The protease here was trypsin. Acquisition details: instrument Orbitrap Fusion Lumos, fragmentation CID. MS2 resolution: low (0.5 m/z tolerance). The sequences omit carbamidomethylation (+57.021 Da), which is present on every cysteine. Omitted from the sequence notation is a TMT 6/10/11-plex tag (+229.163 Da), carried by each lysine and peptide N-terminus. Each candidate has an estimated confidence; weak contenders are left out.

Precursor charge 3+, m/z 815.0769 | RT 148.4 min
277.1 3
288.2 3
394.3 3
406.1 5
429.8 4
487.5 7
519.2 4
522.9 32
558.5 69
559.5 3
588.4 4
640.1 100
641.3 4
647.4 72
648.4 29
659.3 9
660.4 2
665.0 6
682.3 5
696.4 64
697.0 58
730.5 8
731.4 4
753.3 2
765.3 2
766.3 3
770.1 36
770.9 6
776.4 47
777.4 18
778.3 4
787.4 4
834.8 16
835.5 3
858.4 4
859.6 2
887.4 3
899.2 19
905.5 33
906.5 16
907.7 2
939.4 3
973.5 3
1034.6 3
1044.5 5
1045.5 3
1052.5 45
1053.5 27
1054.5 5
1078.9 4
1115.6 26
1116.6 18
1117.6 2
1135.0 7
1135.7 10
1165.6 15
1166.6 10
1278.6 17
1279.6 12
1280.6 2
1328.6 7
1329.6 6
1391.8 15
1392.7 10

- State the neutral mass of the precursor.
  (m/z − 1.00728) × 3 = 2442.209 Da.

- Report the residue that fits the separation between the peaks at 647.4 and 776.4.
  A difference of 129.0 is observed; it matches glutamate (E), residue mass 129.0.

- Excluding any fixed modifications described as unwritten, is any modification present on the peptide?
  None.

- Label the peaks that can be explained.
  y2+ at 288.2 | y5+ at 647.4 | y6+ at 776.4 | y7+ at 905.5 | y8+ at 1052.5 | y9+ at 1165.6 | y10+ at 1328.6 | y10++ at 665.0 | b4+ at 588.4 | b5+ at 659.3 | b6+ at 730.5 | b7+ at 787.4 | b8+ at 858.4 | b9+ at 973.5 | b10+ at 1044.5 | b10++ at 522.9 | b11+ at 1115.6 | b11++ at 558.5 | b12+ at 1278.6 | b12++ at 640.1 | b13+ at 1391.8 | b13++ at 696.4 | b14++ at 770.1 | b15++ at 834.8 | b16++ at 899.2 | b20++ at 1135.0 | y7-H2O+ at 887.4 | y8-H2O+ at 1034.6 | y5+ 13C at 648.4 | b5+ 13C at 660.4 | b6+ 13C at 731.4 | y6+ 13C at 777.4 | y7+ 13C at 906.5 | b10+ 13C at 1045.5 | y8+ 13C at 1053.5 | b11+ 13C at 1116.6 | y9+ 13C at 1166.6 | b12+ 13C at 1279.6 | y10+ 13C at 1329.6 | b13+ 13C at 1392.7

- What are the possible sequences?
  MGGLAAGADAAYIFEEPFDIR
Certainty: firm, 99%
Could also be: -

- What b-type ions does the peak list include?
  b4, b5, b6, b7, b8, b9, b10, b11, b12, b13, b14, b15, b16 and b20.

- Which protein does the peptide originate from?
  ATP-dependent 6-phosphofructokinase, platelet type (PFKP, Q01813), residues 593 to 613.

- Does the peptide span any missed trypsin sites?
  The peptide contains none.